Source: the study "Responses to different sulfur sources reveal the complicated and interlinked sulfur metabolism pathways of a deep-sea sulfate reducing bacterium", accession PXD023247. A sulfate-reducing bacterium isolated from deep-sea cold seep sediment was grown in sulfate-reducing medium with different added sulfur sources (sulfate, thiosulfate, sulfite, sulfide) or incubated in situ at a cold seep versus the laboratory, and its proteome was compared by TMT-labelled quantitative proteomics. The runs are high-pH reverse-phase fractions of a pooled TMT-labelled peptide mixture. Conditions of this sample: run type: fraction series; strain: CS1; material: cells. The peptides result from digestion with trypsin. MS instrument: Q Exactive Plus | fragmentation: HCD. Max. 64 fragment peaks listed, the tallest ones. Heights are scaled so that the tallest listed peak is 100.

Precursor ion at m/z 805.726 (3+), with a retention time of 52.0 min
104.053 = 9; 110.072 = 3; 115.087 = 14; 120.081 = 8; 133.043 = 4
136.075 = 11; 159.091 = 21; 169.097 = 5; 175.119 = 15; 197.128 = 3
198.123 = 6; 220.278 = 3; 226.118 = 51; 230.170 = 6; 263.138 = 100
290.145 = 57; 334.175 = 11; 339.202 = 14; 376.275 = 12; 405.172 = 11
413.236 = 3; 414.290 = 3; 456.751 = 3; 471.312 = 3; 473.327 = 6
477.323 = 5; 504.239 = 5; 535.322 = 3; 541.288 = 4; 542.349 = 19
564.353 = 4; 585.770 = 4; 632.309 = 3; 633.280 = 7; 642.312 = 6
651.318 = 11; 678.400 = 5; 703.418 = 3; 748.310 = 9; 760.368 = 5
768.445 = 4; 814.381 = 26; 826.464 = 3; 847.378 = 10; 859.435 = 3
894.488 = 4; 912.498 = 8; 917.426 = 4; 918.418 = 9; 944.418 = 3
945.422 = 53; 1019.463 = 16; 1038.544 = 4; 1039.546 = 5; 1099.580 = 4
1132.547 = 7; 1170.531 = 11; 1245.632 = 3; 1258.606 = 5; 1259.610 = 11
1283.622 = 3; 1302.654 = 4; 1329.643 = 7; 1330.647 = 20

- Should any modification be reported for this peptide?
  Yes, it is modified: a TMT 6/10/11-plex tag on the N-terminus and deamidation on N16.

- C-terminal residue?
  Arginine, R.

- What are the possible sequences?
  [+229.1629]-EYEYMPQLLTAVDEVN[+0.9840]DR
Confidence: 0.99

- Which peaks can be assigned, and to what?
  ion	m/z
y1	175.119
y2	290.145
y3	405.172
y4	504.239
y5	633.280
y6	748.310
y7	847.378
y8	918.418
y9	1019.463
y10	1132.547
y11	1245.632
b3	651.318
b4	814.381
b5	945.422
b7	1170.531
b8	1283.622
a5	917.426
internal-PQL	339.202
immonium M	104.053
immonium Y	136.075
whole tag	230.170

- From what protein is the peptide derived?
  UDP-glucose 6-dehydrogenase (DQK91_06730, A0A6P1ZMD2), residues 280 to 297.

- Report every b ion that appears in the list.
  b3, b4, b5, b7 and b8.

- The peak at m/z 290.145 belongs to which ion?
  m/z: 290.145 | Ion: y2 | Description: the last 2 residues (DR), charge 1+

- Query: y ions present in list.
  y1, y2, y3, y4, y5, y6, y7, y8, y9, y10 and y11.